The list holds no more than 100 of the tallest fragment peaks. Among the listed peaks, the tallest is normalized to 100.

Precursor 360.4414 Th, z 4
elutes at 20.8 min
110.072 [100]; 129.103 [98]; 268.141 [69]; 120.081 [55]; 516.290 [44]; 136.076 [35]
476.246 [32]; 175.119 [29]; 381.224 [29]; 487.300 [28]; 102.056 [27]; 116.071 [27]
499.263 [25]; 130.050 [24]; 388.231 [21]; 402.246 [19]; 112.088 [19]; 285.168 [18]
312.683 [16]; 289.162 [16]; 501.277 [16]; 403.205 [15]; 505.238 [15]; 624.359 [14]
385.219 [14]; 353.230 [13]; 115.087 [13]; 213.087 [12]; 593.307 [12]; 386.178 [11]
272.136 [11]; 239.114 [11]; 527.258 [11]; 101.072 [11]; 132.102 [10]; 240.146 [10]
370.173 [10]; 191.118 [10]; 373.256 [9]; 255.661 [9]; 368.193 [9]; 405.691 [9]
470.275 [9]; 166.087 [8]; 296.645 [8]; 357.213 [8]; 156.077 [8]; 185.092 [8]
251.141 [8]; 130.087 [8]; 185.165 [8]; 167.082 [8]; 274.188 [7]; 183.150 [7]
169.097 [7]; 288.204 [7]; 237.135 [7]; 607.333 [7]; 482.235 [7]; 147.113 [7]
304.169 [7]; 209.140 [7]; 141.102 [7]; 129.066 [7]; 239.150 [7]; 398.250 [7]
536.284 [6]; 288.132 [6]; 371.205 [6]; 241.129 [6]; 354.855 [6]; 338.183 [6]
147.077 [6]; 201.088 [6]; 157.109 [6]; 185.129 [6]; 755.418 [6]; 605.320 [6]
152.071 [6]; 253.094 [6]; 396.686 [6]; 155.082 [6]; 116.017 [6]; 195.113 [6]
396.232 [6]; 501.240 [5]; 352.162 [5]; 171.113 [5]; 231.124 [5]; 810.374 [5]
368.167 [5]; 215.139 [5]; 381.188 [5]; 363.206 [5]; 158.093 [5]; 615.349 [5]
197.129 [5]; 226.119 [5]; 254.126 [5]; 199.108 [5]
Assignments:
imm Q 101.072
imm E 102.056
imm H 110.072
imm R-NH3 112.088
y1 132.102
y2 288.204
b5-H2O(2+) 296.645
b6(2+) 370.173
b3 381.188
y3-NH3 385.219
b7-H2O(2+) 396.686
y3 402.246
b7(2+) 405.691
y4-NH3 499.263
y4 516.290
b7 810.374
Best hit: KHDQTEAINNRL
Estimated probability: 99%
Modifications: none
Precursor error: +2.8 ppm
Backbone bonds with an ion: 7 of 11
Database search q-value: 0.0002
Measured neutral mass: 1437.736 Da
Residues the ladder does not order: K1-D3, Q4-E6

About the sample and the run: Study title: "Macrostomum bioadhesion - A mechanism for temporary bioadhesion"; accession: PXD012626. Source species: Macrostomum lignano. Conditions of this sample: strain: DV1; material: tail tissue; extract: deglycosylated. Proteins were subjected to digestion with Lys-N. The spectra come from Q Exactive, and fragmentation was by HCD.